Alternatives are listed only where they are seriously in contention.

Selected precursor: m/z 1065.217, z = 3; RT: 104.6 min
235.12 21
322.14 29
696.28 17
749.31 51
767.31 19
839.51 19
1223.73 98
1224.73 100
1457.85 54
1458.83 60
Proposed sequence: TGYSTDAAVLADLQESNPHPFLSLLLQHR
Probability correct: 60%
Other candidates: something else, 40%
Assigned peaks: 1224.73: y10 M+1; 1223.73: y10; 1457.85: y12; 749.31: b8-H2O; 322.14: b3; 235.12: internal PH; 767.31: b8; 696.28: b7

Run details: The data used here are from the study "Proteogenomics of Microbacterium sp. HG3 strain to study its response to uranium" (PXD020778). Species sampled: Microbacterium sp. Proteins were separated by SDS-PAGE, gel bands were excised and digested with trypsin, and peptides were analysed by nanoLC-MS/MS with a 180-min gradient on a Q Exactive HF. The sample: strain: HG3. The peptides come from proteins digested with trypsin. MS used: Q Exactive HF.